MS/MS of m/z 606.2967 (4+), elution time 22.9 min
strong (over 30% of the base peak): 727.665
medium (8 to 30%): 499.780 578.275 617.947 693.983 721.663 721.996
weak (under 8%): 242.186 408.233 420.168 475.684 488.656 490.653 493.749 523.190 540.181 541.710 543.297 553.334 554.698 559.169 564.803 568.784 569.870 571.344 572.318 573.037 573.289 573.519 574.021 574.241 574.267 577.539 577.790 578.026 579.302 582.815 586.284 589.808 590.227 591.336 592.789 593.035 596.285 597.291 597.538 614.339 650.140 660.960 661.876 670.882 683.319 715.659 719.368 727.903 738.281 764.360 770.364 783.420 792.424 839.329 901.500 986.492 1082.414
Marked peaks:
- 523.190: y4
- 738.281: y6
- 839.329: y7
- 420.168: y7²⁺
- 1082.414: y9
- 541.710: y9²⁺
- 617.947: y16³⁺
- 660.960: y17³⁺
- 693.983: y18³⁺
- 727.665: y19³⁺
- 770.364: y20³⁺
- 578.026: y20⁴⁺
- 242.186: b2
- 571.344: b5
- 564.803: b10²⁺
- 614.339: b11²⁺
- 670.882: b12²⁺
- 727.903: b13²⁺
- 792.424: b14²⁺
- 475.684: y8-H2O²⁺
- 553.334: b5-H2O
- 661.876: b12-H2O²⁺
- 783.420: b14-H2O²⁺
- 578.275: y20⁴⁺ 13C
Leading candidate: IKTVETRDGQVINETSQHHDD
Confidence: confident
PTMs: none
Mass error: +2.3 ppm
From protein: Vimentin (VIM, P08670)
Position in protein: 444-464
Organism: Homo sapiens
Measured neutral mass: 2421.158 Da

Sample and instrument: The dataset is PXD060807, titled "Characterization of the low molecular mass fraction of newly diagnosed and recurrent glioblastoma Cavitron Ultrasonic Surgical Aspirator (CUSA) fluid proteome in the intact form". Sample organism: Homo sapiens. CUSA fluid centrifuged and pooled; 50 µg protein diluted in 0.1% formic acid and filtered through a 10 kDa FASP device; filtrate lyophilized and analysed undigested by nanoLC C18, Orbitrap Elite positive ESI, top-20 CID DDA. Conditions of this sample: material: CUSA fluid from 5-ALA positive periphery; clinical group: newly diagnosed glioblastoma; extract: <10 kDa filtrate, intact peptides (FASP); pooling: pooled across patients. Undigested sample; no protease applied. Data were collected on LTQ Orbitrap Elite.